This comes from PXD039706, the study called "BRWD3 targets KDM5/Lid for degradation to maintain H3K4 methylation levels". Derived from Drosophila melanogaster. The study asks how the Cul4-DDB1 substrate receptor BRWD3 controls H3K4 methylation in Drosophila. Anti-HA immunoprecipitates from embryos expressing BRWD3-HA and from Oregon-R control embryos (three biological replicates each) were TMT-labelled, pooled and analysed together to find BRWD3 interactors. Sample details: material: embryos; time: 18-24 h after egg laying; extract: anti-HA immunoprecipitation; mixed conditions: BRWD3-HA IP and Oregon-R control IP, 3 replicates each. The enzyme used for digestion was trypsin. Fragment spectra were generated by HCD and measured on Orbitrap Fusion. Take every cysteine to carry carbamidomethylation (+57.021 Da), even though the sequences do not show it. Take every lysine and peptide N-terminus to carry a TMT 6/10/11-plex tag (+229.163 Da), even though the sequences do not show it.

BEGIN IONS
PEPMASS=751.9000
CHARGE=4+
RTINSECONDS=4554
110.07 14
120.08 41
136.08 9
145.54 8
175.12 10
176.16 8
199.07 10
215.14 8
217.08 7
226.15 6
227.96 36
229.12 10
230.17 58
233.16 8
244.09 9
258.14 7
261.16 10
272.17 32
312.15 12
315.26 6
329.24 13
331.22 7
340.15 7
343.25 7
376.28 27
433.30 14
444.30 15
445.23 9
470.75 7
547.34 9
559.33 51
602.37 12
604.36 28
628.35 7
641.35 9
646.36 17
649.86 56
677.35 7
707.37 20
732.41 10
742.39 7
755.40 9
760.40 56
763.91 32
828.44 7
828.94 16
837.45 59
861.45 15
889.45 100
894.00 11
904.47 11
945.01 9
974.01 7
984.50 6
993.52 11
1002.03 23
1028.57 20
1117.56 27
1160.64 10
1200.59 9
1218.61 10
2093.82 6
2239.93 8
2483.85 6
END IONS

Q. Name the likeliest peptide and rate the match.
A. TIDSNEIDTLFIDNRPNNVGNGK (confident, 99%)

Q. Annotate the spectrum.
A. {"F immonium": 120.08, "internal-DT-H2O": 199.07, "internal-TL": 215.14, "internal-DT": 217.08, "internal-ID": 229.12, "intact tag": 230.17, "internal-LF-CO": 233.16, "internal-NE": 244.09, "internal-LF": 261.16, "b1": 331.22, "y1": 376.28, "y2": 433.30, "b2": 444.30, "y3": 547.34, "b3": 559.33, "y4": 604.36, "b4-H2O": 628.35, "y10-NH3++": 641.35, "b4": 646.36, "y10++": 649.86, "y11++": 707.37, "a5": 732.41, "b5-H2O": 742.39, "y12-NH3++": 755.40, "b5": 760.40, "y12++": 763.91, "y13-H2O++": 828.44, "y13-NH3++": 828.94, "y13++": 837.45, "a6": 861.45, "b6": 889.45, "y14++": 894.00, "y16-NH3++": 993.52, "y16++": 1002.03, "y8": 1028.57, "b8": 1117.56, "b9-H2O": 1200.59, "b9": 1218.61}